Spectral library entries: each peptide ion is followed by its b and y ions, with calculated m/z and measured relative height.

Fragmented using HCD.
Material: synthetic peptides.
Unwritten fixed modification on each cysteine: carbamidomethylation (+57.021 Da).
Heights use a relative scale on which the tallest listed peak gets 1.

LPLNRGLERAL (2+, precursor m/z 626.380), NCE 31
	MZ 132.102 INT 0.030 "y1+"
	MZ 203.139 INT 0.020 "y2+"
	MZ 211.144 INT 0.080 "b2+"
	MZ 359.240 INT 0.090 "y3+"
	MZ 464.770 INT 0.040 "y8++"
	MZ 525.314 INT 0.190 "b9++"
	MZ 560.833 INT 0.060 "b10++"
	MZ 569.838 INT 1.000 "y10++"
	MZ 658.388 INT 0.140 "y6+"
	MZ 893.520 INT 0.100 "b8+"

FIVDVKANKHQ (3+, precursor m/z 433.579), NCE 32
	MZ 147.076 INT 0.910 "y1+"
	MZ 261.160 INT 0.370 "b2+"
	MZ 284.135 INT 0.900 "y2+"
	MZ 363.206 INT 0.520 "y6++"
	MZ 412.230 INT 0.160 "y3+"
	MZ 412.741 INT 0.690 "y7++"
	MZ 470.254 INT 0.440 "y8++"
	MZ 519.788 INT 1.000 "y9++"
	MZ 526.273 INT 0.250 "y4+"
	MZ 576.330 INT 0.150 "y10++"
	MZ 576.830 INT 0.120 "b10++"
	MZ 597.310 INT 0.960 "y5+"
	MZ 725.405 INT 0.510 "y6+"
	MZ 824.474 INT 0.120 "y7+"
	MZ 939.501 INT 0.210 "y8+"

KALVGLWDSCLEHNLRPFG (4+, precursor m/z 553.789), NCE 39
	MZ 200.139 INT 0.090 "b2+"
	MZ 223.108 INT 0.100 "y2+"
	MZ 313.223 INT 0.260 "b3+"
	MZ 320.160 INT 0.500 "y3+"
	MZ 412.292 INT 0.180 "b4+"
	MZ 420.727 INT 0.470 "y7++"
	MZ 469.313 INT 1.000 "b5+"
	MZ 476.262 INT 0.420 "y4+"
	MZ 541.791 INT 0.190 "y9++"
	MZ 582.397 INT 0.880 "b6+"
	MZ 589.346 INT 0.330 "y5+"
	MZ 621.806 INT 0.320 "y10++"
	MZ 665.322 INT 0.580 "y11++"
	MZ 703.389 INT 0.690 "y6+"
	MZ 722.836 INT 0.660 "y12++"
	MZ 815.875 INT 0.140 "y13++"
	MZ 840.448 INT 0.840 "y7+"
	MZ 969.490 INT 0.610 "y8+"
	MZ 1082.574 INT 0.210 "y9+"
	MZ 1242.605 INT 0.060 "y10+"

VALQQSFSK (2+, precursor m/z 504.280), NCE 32
	MZ 147.113 INT 0.080 "y1+"
	MZ 171.113 INT 0.830 "b2+"
	MZ 234.145 INT 0.200 "y2+"
	MZ 284.197 INT 0.090 "b3+"
	MZ 362.685 INT 0.070 "y6++"
	MZ 381.213 INT 0.140 "y3+"
	MZ 412.255 INT 0.020 "b4+"
	MZ 419.227 INT 0.210 "y7++"
	MZ 454.745 INT 0.020 "y8++"
	MZ 468.245 INT 0.320 "y4+"
	MZ 596.304 INT 0.540 "y5+"
	MZ 724.362 INT 0.640 "y6+"
	MZ 837.446 INT 1.000 "y7+"
	MZ 908.484 INT 0.660 "y8+"